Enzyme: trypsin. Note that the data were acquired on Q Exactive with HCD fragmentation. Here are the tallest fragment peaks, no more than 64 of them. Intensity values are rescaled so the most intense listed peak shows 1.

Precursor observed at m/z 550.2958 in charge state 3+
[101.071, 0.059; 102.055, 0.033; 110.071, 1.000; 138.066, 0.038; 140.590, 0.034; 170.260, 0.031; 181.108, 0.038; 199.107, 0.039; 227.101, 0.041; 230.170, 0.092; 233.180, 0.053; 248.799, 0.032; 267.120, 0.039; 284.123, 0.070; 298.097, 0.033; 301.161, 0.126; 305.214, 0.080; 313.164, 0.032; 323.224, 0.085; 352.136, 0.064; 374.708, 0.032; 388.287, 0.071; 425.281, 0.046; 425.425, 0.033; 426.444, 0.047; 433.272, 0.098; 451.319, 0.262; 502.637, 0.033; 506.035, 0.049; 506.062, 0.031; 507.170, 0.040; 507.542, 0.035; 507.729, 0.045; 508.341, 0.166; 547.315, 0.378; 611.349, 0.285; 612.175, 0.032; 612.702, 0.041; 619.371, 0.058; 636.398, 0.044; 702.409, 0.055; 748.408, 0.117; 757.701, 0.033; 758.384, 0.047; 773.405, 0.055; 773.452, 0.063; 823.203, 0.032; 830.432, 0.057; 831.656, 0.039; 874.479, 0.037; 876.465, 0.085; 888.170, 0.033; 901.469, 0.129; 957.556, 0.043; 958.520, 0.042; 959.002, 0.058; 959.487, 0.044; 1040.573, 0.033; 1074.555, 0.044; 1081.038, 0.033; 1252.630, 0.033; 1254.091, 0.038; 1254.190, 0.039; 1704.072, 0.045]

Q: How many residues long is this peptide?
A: Its length is 10 residues.

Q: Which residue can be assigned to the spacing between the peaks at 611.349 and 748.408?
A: Here the gap is 137.059, a match for histidine (H) with its residue mass of 137.059.

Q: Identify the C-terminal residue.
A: Lysine, symbol K.

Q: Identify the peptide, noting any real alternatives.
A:
* [+304.2071]-GANPEGAHC[+57.0215]K[+304.2071], confident, 99%

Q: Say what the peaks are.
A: imm E at 102.055; imm H at 110.071; internal PE-CO at 199.107; internal PE at 227.101; internal PEG at 284.123; internal HC[+57.0215] at 298.097; whole tag at 305.214; y(3)++ at 374.708; b(2)+ at 433.272; y(1)+ at 451.319; b(3)+ at 547.315; y(2)+ at 611.349; y(3)+ at 748.408; b(5)+ at 773.405; b(6)+ at 830.432; y(5)+ at 876.465; b(7)+ at 901.469